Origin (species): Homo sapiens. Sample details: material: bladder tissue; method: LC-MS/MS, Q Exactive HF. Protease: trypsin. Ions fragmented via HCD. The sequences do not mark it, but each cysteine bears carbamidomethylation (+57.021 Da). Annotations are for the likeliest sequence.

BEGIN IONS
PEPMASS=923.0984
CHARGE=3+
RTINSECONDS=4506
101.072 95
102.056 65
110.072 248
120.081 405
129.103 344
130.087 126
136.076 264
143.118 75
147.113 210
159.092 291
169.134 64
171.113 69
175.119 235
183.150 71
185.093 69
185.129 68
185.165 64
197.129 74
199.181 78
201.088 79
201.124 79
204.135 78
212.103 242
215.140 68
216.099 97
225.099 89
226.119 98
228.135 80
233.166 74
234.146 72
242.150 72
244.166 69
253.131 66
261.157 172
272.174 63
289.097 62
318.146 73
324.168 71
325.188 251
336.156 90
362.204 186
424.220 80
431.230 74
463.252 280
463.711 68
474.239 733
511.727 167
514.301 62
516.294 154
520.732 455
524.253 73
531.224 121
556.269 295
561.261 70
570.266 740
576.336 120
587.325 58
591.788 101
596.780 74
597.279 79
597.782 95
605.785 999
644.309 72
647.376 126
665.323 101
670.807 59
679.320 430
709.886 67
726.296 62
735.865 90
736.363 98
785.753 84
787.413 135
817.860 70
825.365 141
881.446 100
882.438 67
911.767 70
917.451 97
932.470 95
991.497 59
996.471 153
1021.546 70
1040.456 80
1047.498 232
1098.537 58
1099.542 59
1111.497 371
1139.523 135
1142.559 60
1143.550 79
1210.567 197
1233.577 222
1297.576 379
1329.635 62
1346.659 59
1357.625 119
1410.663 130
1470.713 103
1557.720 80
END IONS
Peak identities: 147.113 -> y1, 204.135 -> y2, 261.157 -> y3, 362.204 -> y4, 463.252 -> y5, 576.336 -> y6, 647.376 -> y7, 881.446 -> y9, 996.471 -> y10, 1111.497 -> y11, 1297.576 -> y12, 1410.663 -> y13, 1557.720 -> y14, 726.296 -> b7, 825.365 -> b8, 463.711 -> b9++, 1040.456 -> b10, 520.732 -> b10++, 1139.523 -> b11, 570.266 -> b11++, 1210.567 -> b12, 605.785 -> b12++, 1357.625 -> b13, 679.320 -> b13++, 1470.713 -> b14, 735.865 -> b14++, 129.103 -> y1-H2O, 130.087 -> y1-NH3, 932.470 -> y10-CH4SO, 1047.498 -> y11-CH4SO, 1233.577 -> y12-CH4SO, 1346.659 -> y13-CH4SO, 511.727 -> b10-H2O++, 561.261 -> b11-H2O++, 596.780 -> b12-H2O++, 670.807 -> b13-NH3++, 1329.635 -> a13, 143.118 -> int VA-CO, 171.113 -> int VA, 185.129 -> int AL, 197.129 -> int LT-H2O, 201.124 -> int VT, 215.140 -> int LT, 216.099 -> int TN, 225.099 -> int HS, 324.168 -> int SHV, 110.072 -> Imm-H, 120.081 -> Imm-F, 136.076 -> Imm-Y, 159.092 -> Imm-W, 597.279 -> b12-H2O++ iso1, 597.782 -> b12-H2O++ iso2, 736.363 -> b14++ iso1
Leading candidate: YGGHSSHVTNVAFLWDDSM(ox)ALTTGGK
Conf.: secure, 99%
Modifications: oxidation on M19
Formula: C121H179N33O40S
Error: +0.9 ppm
Matched intensity: 66%
Backbone bonds with an ion: 18 of 25
Protein: Echinoderm microtubule-associated protein-like 2 (EML2, O95834)
Taxon: Homo sapiens